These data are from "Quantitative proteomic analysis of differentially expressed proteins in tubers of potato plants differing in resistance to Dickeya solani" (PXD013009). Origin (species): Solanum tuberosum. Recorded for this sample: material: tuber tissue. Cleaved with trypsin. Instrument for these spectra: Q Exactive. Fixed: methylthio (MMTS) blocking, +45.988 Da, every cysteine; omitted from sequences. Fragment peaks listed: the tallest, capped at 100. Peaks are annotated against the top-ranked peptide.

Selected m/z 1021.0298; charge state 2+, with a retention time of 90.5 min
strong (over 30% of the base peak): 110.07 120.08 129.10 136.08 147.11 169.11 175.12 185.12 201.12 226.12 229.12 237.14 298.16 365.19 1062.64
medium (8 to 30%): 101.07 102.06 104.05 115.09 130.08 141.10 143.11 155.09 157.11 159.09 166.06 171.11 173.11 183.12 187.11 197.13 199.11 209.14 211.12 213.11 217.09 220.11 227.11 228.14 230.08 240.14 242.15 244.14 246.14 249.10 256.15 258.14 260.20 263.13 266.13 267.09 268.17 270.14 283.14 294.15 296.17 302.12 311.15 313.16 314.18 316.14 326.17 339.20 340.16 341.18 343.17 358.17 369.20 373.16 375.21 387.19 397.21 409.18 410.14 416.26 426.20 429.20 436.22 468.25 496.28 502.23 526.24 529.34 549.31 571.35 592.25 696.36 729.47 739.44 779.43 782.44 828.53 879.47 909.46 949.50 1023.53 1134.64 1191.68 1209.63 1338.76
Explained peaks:
175.12: y1
416.26: y4
529.34: y5
729.47: y7
828.53: y8
1062.64: y10
1191.68: y11
1338.76: y12
782.44: y14++
157.11: y1-H2O
110.07: imm H
120.08: imm F
Possible identities: {"SEFGGPQFEPHVTVIGAIR": "near certain, 99%"}
PTMs: none
Bond coverage: 9 of 18
Neutral mass: 2040.045 Da
Order taken from the database: S1-G5, P6-Q7, P10-H11, T13-V14, G16-I18